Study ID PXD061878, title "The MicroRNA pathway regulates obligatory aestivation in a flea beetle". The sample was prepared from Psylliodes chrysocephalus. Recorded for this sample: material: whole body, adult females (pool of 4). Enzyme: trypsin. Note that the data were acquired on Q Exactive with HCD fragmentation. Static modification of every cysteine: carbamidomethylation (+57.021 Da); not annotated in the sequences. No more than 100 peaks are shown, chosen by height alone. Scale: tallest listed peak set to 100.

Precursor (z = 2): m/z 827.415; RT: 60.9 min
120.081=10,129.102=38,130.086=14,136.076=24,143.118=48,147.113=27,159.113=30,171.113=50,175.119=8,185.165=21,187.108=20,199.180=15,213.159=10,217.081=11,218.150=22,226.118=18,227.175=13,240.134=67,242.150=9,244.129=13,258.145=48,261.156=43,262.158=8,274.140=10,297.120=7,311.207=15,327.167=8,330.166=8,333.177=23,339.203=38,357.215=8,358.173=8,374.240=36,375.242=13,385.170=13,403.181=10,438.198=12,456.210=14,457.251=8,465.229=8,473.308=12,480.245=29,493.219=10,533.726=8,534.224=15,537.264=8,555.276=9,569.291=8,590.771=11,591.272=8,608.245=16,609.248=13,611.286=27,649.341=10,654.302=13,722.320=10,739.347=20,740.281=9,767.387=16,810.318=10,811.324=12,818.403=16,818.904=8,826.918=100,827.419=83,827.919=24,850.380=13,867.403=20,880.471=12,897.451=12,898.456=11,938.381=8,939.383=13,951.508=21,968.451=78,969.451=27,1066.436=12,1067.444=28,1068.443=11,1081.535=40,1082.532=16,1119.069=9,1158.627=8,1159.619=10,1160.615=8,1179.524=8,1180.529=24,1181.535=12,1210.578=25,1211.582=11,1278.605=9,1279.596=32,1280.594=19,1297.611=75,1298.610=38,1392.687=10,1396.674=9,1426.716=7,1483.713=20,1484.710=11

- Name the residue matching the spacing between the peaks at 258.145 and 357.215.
  With a residue mass of 99.068, valine (V) matches the gap of 99.070.

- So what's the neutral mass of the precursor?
  The m/z less the proton mass (1.00728), all multiplied by 2, is 1652.815 Da.

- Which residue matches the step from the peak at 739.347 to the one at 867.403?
  The difference is 128.056, which corresponds to glutamine (Q), residue mass 128.059.

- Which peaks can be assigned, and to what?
  y1 +K 147.113; y2 +A 218.150; y3 +D 333.177; y4 +F 480.245; y5 +M 611.286; y6 +Q 739.347; y7 +Q 867.403; y8 +T 968.451; y9 +I 1081.535; y10 +E 1210.578; y11 +S 1297.611; y12 +V 1396.674; y13 +S 1483.713; b2 +AV 171.113; b3 +S 258.145; b4 +V 357.215; y1-H2O 129.102; y1-NH3 130.086; y6-NH3 722.320; y7-NH3 850.380; y11-H2O 1279.596; b3-H2O 240.134; b4-H2O 339.203; b6-H2O 555.276; a2 143.118; prec-H2O++ 818.403; internal-VS-CO 159.113; internal-VS 187.108; internal-SE 217.081; internal-SVS 274.140; internal-SEI 330.166; internal-TQQ 358.173; internal-SVSE 403.181; immonium F 120.081; prec-H2O++ isotope 818.904; y8 isotope 969.451; y9 isotope 1082.532; y10 isotope 1211.582; y11-H2O isotope 1280.594; y11 isotope 1298.610; y13 isotope 1484.710

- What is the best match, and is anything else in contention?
  AVSVSEITQQMFDAK
Probability: 0.99

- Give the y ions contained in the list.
  y1, y2, y3, y4, y5, y6, y7, y8, y9, y10, y11, y12 and y13.

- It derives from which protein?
  Tubulin beta chain (PSYICH_LOCUS1766, A0A9P0CFZ7), residues 283 to 297.